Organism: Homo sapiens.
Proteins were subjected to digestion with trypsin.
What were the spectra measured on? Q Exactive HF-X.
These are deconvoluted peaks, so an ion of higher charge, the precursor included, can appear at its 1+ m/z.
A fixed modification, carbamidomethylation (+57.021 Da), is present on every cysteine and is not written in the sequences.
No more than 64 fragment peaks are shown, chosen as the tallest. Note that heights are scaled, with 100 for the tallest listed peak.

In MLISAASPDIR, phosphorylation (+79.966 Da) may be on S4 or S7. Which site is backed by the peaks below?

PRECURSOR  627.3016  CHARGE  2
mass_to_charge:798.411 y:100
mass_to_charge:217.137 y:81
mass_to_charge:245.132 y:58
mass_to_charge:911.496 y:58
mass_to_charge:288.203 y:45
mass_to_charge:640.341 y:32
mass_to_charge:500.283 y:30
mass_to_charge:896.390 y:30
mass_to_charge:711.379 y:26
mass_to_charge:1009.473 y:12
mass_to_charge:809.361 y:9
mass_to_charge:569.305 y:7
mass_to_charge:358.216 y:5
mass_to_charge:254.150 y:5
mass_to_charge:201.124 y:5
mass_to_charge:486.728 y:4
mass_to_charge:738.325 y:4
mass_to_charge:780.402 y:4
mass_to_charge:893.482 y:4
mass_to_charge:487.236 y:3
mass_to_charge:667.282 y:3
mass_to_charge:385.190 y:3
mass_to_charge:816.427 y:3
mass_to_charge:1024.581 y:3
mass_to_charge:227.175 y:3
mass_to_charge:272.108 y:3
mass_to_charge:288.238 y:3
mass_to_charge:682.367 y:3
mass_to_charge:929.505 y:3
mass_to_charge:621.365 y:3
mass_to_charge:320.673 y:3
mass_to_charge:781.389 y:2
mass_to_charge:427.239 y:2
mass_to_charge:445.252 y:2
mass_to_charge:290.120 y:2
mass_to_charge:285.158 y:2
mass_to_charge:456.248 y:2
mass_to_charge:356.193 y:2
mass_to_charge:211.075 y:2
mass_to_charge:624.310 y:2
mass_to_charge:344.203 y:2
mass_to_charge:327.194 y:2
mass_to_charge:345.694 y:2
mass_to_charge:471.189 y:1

The signal assigned to b4 at 445.252, y6 at 738.325 and y7 at 809.361 is compatible with S7 and not with S4. It sits on S7: MLISAAS[+79.9663]PDIR.

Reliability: 0.99
Peak assignments:
201.124 internal IS
217.137 a2
227.175 internal LI
245.132 b2
285.158 y5-98(2+)
288.203 y2
320.673 y6-98(2+)
356.193 y7-98(2+)
358.216 b3
427.239 b4-18
445.252 b4
456.248 y9-98(2+)
500.283 y4
640.341 y6-98
667.282 y5
711.379 y7-98
738.325 y6
798.411 y8-98
809.361 y7
896.390 y8
911.496 y9-98
1009.473 y9
1024.581 y10-98